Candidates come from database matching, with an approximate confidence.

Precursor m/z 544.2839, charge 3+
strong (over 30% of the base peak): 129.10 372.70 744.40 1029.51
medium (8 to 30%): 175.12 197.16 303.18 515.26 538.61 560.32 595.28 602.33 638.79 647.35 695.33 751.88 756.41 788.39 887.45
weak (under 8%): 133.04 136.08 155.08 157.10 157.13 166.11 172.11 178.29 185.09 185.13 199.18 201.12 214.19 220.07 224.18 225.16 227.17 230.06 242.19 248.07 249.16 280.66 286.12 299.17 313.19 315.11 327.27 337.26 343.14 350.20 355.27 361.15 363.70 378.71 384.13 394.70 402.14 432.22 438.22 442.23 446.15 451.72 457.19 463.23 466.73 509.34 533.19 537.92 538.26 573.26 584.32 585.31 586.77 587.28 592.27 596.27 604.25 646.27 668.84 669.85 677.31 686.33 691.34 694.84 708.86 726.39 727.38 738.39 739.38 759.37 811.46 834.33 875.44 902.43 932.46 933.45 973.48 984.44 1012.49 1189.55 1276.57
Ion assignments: 133.04 is immonium C(cam) | 155.08 is int. PG | 157.10 is int. PS-28 | 175.12 is y1 | 185.09 is int. PS | 199.18 is int. LI-28 | 201.12 is int. IS | 214.19 is a2 | 220.07 is int. SC[+57.0215]-28 | 224.18 is b2-18 | 225.16 is b2-17 | 227.17 is int. LI | 230.06 is int. SC[+57.0215]-18 | 242.19 is b2 | 248.07 is int. SC[+57.0215] | 280.66 is y4^2 | 286.12 is int. PGM | 303.18 is y2 | 313.19 is int. PSK | 315.11 is int. C[+57.0215]PG | 327.27 is a3 | 337.26 is b3-18 | 343.14 is int. ISC[+57.0215]-18 | 350.20 is b6^2 | 355.27 is b3 | 361.15 is int. ISC[+57.0215] | 363.70 is y6-18^2 | 372.70 is y6^2 | 378.71 is b7^2 | 402.14 is int. SC[+57.0215]PG | 432.22 is y3 | 438.22 is y7^2 | 442.23 is int. PSKE | 446.15 is int. C[+57.0215]PGM | 466.73 is y8^2 | 515.26 is y9^2 | 538.61 is prec-17^3 | 560.32 is y4 | 584.32 is b5-18 | 585.31 is b5-17 | 595.28 is y10^2 | 602.33 is b5 | 638.79 is y11^2 | 647.35 is y5 | 686.33 is y12-18^2 | 695.33 is y12^2 | 726.39 is y6-18 | 727.38 is y6-17 | 738.39 is b7-18 | 739.38 is b7-17 | 744.40 is y6 | 751.88 is y13^2 | 756.41 is b7 | 875.44 is y7 | 887.45 is b8 | 932.46 is y8 | 1012.49 is y9-17 | 1029.51 is y9 | 1189.55 is y10 | 1276.57 is y11
Shortlist:
#1 KLISC[+57.0215]PGMPSKEQR (confidence 99%)
Chemical formula: C68H119N21O21S2 | Error: -2.0 ppm | Matched intensity: 75% | Source protein: ATP-dependent RNA helicase DDX4 (Ddx4, Q61496) | Protein positions: 435-448 | Organism: Mus musculus | Measured neutral mass: 1629.830 Da | Stretches of unproven order: none
Probably mixed in: IANPVEGSSGR (2+), giving 185.13 is b2 | 299.17 is b3 | 463.23 is y5 | 592.27 is y6 | 691.34 is y7 | 788.39 is y8 | 902.43 is y9 | 973.48 is y10

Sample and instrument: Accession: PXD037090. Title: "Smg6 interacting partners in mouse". The origin of the sample is Mus musculus. The digestion used trypsin. Measured on LTQ Orbitrap Elite (HCD).